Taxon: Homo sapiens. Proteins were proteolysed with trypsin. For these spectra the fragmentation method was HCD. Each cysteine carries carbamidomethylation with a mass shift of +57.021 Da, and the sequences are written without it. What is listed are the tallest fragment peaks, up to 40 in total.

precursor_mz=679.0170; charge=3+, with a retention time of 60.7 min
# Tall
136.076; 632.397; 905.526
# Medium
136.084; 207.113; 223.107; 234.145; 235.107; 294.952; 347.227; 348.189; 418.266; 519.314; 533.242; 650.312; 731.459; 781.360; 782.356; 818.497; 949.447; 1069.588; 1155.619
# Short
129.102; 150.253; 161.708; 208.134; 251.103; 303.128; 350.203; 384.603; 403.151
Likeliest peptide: YAISSQMVSYSSVLTAISK - 99%
Protein match: Mediator of RNA polymerase II transcription subunit 24 (MED24, O75448) | Taxon: Homo sapiens | Precursor neutral mass: 2034.029 Da | Order not fixed by the main ion series: Y1-A2, S4-Q6, S9-Y10, S18-K19
Identified fragments: 136.08 [Imm-Y], 632.40 [y6], 905.53 [y9], 818.50 [y8], 235.11 [b2], 1155.62 [y11], 519.31 [y5], 234.15 [y2], 650.31 [b6], 207.11 [a2], 223.11 [int(SY-CO)], 347.23 [y3], 731.46 [y7], 781.36 [b7], 348.19 [b3], 418.27 [y4], 949.45 [b9-H2O], 251.10 [int(SY)], 303.13 [int(SSQ)], 129.10 [y1-H2O]